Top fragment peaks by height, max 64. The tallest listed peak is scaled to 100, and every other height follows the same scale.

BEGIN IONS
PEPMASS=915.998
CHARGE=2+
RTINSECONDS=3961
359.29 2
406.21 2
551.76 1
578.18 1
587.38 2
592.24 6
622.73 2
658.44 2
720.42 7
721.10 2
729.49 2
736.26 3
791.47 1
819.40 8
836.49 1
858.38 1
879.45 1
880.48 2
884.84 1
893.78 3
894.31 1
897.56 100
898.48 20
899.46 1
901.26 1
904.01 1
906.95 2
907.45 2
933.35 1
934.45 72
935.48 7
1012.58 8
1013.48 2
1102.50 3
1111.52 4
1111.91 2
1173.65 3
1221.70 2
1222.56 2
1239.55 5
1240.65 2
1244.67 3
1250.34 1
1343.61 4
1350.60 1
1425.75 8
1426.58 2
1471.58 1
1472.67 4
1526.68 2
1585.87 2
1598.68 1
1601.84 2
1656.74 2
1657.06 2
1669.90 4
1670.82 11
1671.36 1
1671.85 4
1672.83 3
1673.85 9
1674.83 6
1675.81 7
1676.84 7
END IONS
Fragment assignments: 359.29 -> y3, 729.49 -> y7, 897.56 -> y9, 1012.58 -> y10, 1111.52 -> y11, 1239.55 -> y12, 1425.75 -> y14, 406.21 -> b1, 592.24 -> b3, 720.42 -> b4, 819.40 -> b5, 934.45 -> b6, 1102.50 -> b8, 1173.65 -> b9, 1244.67 -> b10, 1343.61 -> b11, 1472.67 -> b12, 898.48 -> y9 isotope, 935.48 -> b6 isotope, 1240.65 -> y12 isotope, 1426.58 -> y14 isotope
Candidate peptides:
- (tmtpro)-TGEQVDPAAAVELAR | 0.99
Mods: a TMTpro tag on the N-terminus
Elemental formula: C72[13C]7H132N20[15N]2O27
Explained intensity: 72%
Bond coverage: 10 of 14
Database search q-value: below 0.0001
Neutral mass: 1829.981 Da

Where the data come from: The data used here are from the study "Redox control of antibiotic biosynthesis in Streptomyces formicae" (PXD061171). Species: Streptomyces formicae. Conditions of this sample: material: whole-cell biomass; medium: SFM agar; time: 5 days growth. The digest was prepared with trypsin. How were the spectra acquired? On Orbitrap Eclipse, using CID. MS2 resolution: low (0.5 m/z tolerance).